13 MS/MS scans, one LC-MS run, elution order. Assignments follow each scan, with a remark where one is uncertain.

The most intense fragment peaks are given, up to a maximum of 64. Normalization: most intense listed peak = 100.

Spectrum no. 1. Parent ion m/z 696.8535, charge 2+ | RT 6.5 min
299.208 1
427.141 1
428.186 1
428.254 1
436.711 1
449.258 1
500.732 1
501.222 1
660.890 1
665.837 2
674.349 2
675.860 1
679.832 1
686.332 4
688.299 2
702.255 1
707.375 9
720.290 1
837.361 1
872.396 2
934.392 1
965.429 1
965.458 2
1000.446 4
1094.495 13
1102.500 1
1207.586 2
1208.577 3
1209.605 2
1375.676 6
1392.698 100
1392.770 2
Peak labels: y6 (707.375), y8 (965.458), y9 (1094.495), y10 (1207.586), b2 (299.208), b3 (428.254), b5 (686.332), b7 (872.396), b7++ (436.711), b8 (1000.446), b8++ (500.732), b7-NH3++ (428.186), precursor (1392.698), int(LEEE) (501.222)
Candidate sequences:
  [Carbamidomethyl]-KLEEEGEQFVK	favoured, 65%
  K[Carbamidomethyl]LEEEGEQFVK	outside chance, 25%
The doubt is over which residue is modified.

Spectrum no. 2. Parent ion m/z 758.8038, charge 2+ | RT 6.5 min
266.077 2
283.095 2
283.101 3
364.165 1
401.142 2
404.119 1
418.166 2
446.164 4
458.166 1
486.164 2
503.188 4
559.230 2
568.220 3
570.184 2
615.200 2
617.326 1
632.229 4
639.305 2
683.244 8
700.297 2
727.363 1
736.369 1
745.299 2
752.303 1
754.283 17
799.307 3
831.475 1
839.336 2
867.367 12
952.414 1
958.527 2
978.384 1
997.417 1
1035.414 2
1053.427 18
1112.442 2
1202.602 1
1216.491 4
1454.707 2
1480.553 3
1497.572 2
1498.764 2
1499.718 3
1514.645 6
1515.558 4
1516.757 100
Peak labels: y4 (568.220), y5 (683.244), y6 (754.283), y7 (867.367), y9 (1053.427), y10 (1216.491), y9-H2O (1035.414), b2-H2O (283.101), b3-H2O (446.164), b4-H2O (503.188), b5-H2O (632.229)
Candidate sequences:
  [Carbamidomethyl]-ENYGELADC[Carbamidomethyl]C[Carbamidomethyl]TK	uncertain, 55%
  E[Carbamidomethyl]NYGELADC[Carbamidomethyl]C[Carbamidomethyl]TK	outside chance, 15%
  something unlisted	outside chance, 30%
The doubt is over which residue is modified.

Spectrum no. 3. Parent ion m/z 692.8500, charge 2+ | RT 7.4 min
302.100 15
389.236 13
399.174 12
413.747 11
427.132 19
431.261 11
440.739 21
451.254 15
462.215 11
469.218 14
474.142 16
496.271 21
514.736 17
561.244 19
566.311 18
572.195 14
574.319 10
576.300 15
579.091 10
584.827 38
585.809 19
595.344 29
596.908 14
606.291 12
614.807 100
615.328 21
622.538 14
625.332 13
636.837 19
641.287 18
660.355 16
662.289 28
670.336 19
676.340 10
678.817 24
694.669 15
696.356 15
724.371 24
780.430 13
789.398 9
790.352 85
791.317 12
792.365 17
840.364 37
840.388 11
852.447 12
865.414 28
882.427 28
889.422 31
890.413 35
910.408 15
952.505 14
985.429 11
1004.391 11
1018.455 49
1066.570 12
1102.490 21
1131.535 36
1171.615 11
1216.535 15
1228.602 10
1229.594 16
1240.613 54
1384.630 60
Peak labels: y4 (462.215), y6 (662.289), y7 (790.352), y8 (889.422), y9 (1018.455), y10 (1131.535), y11 (1228.602), y11++ (614.807), b4 (496.271), b5 (595.344), b7 (852.447), y11-NH3++ (606.291)
Candidate sequences:
  [Carbamidomethyl]-VPLEVQEADEAK	favoured, 80%
  something unlisted	outside chance, 20%

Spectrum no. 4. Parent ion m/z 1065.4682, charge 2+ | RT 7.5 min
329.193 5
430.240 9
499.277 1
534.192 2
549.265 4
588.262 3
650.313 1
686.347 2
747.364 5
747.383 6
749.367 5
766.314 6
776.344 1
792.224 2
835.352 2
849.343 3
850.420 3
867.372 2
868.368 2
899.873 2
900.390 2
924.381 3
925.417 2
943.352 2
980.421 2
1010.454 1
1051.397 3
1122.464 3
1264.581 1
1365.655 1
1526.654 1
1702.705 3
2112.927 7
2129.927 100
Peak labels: y3 (329.193), y4 (430.240), y6 (650.313), y7 (747.383), y18++ (980.421), b4 (549.265), b6 (766.314), b7 (867.372), b8 (924.381), b7-H2O (849.343), precursor (2129.927)
Candidate sequences:
  [Carbamidomethyl]-LYQSGC[Carbamidomethyl]TGPTC[Carbamidomethyl]TPGYTPGR	probable, 90%
Formula: C89H136N26O31S2 | Bonds covered: 9 of 18 | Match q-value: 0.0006

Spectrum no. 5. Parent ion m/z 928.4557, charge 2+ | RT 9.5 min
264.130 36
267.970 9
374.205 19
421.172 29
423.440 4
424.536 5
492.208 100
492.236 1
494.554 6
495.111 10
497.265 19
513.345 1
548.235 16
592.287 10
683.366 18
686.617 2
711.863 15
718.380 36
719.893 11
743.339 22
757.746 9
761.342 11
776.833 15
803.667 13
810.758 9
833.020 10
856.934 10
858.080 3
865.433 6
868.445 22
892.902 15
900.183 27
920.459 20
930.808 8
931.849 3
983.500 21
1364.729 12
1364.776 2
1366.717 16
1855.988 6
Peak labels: y8 (868.445), y13 (1364.729), y14++ (718.380), b3 (421.172), b4 (492.208), b7 (761.342), b7-H2O (743.339), a2 (264.130)
Candidate sequences:
  [Carbamidomethyl]-SFEAPATINSASLHPEK	uncertain, 40%
  something unlisted	uncertain, 60%

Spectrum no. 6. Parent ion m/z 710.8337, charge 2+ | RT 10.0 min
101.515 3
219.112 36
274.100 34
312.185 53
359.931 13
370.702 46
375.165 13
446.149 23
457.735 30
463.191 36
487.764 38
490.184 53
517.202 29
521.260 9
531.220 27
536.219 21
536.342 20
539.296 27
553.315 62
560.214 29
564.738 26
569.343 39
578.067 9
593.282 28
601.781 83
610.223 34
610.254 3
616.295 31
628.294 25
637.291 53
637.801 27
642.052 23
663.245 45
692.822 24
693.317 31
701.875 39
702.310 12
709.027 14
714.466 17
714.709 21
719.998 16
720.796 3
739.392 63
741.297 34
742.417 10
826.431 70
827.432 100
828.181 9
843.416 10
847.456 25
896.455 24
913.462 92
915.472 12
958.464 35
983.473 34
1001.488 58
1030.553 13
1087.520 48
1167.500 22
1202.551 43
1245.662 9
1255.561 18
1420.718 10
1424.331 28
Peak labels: y4 (553.315), y5 (739.392), y6 (826.431), y7 (913.462), y9 (1087.520), y10 (1202.551), y10++ (601.781), y11++ (637.291), b2 (219.112), y8-NH3 (983.473), y11-H2O (1255.561), y11-H2O++ (628.294), b5-H2O (490.184), precursor-NH3++ (702.310), int(ADS) (274.100)
Candidate sequences:
  FADSSSSWQLHR	secure, 99%
Formula: C62H89N19O20 | Bonds covered: 7 of 11 | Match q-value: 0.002

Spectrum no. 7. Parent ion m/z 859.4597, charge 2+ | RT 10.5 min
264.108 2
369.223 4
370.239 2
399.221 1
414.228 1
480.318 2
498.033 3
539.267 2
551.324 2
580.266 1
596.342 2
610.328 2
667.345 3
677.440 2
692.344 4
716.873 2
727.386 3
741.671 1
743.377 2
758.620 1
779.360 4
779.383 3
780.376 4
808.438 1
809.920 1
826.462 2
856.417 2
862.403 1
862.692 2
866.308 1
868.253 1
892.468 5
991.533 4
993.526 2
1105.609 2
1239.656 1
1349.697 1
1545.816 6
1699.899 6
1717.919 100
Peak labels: y3 (369.223), y5 (692.344), y6 (779.383), y7 (892.468), y8 (991.533), y11++ (667.345), y12++ (716.873), y13 (1545.816), b7 (727.386), b8 (826.462), b12 (1349.697), precursor (1717.919)
Candidate sequences:
  TALVDNIVISH[Carbamidomethyl]EPPR	uncertain, 55%
  TALVDNIVISHE[Carbamidomethyl]PPR	outside chance, 20%
  something unlisted	outside chance, 25%
The doubt is over which residue is modified.

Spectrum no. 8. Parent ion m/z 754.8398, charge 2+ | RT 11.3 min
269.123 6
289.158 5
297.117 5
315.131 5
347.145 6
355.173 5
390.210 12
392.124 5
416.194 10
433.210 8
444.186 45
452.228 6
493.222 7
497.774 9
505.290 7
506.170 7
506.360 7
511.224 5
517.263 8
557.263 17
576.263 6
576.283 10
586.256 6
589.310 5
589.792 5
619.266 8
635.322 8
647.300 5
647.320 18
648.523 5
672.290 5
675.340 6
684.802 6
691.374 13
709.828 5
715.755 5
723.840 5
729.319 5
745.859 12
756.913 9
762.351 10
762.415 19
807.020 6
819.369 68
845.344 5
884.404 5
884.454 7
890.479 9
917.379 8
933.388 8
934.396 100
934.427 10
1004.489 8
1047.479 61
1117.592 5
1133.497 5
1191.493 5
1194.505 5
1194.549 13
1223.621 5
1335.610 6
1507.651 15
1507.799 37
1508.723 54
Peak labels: y2 (289.158), y3 (390.210), y4 (576.283), y5 (647.320), y6 (762.351), y7 (819.369), y8 (934.396), y9 (1047.479), y10 (1194.549), b2 (315.131), b8 (933.388), y8-NH3 (917.379), b2-H2O (297.117), b3-H2O (444.186), b4-H2O (557.263), b5-H2O (672.290), b6-H2O (729.319)
Candidate sequences:
  E[Carbamidomethyl]QFLDGDAWTNR	uncertain, 45%
  [Carbamidomethyl]-EQFLDGDAWTNR	outside chance, 10%
  something unlisted	uncertain, 45%
The doubt is over which residue is modified.

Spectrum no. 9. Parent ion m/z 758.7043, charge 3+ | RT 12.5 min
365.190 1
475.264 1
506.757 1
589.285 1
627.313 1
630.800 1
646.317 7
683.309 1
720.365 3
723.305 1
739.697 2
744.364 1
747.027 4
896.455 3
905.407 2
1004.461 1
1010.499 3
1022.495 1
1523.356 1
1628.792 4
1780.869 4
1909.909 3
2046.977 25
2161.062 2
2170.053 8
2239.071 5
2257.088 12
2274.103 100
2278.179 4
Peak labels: y5 (589.285), y6 (646.317), y8 (896.455), y9 (1010.499), y16 (1780.869), y17 (1909.909), y18 (2046.977), b3 (365.190), b6 (723.305), b9 (1022.495), b14 (1628.792), b8-H2O (905.407), b9-H2O (1004.461), precursor (2274.103)
Candidate sequences:
  NLHEDNLSVIENHLGDLEGR	uncertain, 40%
  something unlisted	uncertain, 60%

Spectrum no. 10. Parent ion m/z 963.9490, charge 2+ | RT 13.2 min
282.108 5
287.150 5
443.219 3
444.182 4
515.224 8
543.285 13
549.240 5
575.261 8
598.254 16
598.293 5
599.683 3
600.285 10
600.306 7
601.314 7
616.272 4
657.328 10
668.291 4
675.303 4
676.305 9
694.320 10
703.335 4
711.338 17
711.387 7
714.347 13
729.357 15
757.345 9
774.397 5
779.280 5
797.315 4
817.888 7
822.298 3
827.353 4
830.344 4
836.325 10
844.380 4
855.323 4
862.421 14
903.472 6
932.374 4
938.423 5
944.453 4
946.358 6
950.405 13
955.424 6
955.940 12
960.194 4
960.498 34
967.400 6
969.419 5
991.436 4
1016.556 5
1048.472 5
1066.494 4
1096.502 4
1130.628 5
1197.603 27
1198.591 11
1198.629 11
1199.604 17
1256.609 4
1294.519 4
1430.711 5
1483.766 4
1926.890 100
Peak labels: none
Candidate sequences: no reliable match

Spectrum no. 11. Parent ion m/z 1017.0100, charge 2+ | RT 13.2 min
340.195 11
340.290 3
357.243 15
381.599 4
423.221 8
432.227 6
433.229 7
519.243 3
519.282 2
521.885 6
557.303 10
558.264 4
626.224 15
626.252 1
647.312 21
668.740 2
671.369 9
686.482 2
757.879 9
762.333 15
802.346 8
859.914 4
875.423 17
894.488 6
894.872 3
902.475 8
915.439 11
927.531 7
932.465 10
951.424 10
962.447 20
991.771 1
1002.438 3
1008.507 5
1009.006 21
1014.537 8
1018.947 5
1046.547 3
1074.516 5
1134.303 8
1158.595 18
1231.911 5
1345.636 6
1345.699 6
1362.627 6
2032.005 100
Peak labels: y3 (357.243), y6 (671.369), y9 (1014.537), y11 (1158.595), y15++ (757.879), b3 (432.227), b4 (519.243), b6 (647.312), b7 (762.333), b8 (875.423), b9 (962.447), b13 (1362.627), b5-H2O (558.264), b10-NH3 (1002.438), b13-NH3 (1345.636), precursor-NH3++ (1008.507)
Candidate sequences:
  [Carbamidomethyl]-IFNSGADLSGITEENAPLK	favoured, 75%
  something unlisted	outside chance, 25%

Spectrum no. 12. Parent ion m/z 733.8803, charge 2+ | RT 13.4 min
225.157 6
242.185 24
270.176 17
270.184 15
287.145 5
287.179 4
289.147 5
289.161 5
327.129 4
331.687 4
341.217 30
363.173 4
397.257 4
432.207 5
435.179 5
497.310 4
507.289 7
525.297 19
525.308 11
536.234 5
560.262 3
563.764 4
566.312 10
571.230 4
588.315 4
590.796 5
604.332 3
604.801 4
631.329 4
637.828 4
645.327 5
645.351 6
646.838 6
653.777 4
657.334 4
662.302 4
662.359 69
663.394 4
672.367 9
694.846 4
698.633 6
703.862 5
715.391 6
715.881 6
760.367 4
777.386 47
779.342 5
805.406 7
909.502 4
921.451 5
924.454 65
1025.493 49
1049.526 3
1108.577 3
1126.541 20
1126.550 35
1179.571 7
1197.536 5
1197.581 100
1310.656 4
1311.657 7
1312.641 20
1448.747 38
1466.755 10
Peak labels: y3 (289.161), y6 (662.359), y6++ (331.687), y7 (777.386), y8 (924.454), y9 (1025.493), y10 (1126.550), y11 (1197.581), b3 (341.217), b7 (805.406), y6-NH3 (645.327), y7-NH3 (760.367), y11-H2O (1179.571), y12-H2O++ (646.838), b6-H2O (672.367), a2 (242.185), precursor (1466.755)
Candidate sequences:
  [Carbamidomethyl]-VLATTFDPYLGGR	favoured, 65%
  something unlisted	outside chance, 35%

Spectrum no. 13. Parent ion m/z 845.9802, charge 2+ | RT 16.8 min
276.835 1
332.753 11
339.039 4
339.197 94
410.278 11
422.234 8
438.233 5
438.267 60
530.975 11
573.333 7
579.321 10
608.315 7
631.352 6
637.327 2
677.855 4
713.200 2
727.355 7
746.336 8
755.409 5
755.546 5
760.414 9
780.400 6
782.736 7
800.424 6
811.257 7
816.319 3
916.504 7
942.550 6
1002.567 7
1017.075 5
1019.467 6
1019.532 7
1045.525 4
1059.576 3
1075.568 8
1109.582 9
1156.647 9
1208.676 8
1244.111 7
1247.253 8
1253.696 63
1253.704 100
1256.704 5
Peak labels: y9 (1002.567), y10 (1059.576), y11 (1156.647), y12 (1253.696), b3 (339.197), b4 (438.267), b13 (1256.704), int(PGSPV) (438.233)
Candidate sequences:
  [Carbamidomethyl]-APLVPPGSPVVNALFR	uncertain, 40%
  something unlisted	uncertain, 60%

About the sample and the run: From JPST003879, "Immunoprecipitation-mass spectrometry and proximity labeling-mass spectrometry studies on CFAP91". The biological material was derived from Mus musculus. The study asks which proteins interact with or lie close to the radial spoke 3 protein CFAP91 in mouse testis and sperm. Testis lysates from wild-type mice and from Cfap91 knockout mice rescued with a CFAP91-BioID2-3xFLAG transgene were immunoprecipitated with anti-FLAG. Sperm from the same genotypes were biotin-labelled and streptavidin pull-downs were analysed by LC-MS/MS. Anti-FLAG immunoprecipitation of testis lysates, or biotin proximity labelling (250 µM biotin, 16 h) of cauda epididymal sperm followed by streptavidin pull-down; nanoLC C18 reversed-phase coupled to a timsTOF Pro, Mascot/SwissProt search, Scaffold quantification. The sample: method: nanoLC-MS/MS, timsTOF Pro. The proteins underwent trypsin digestion.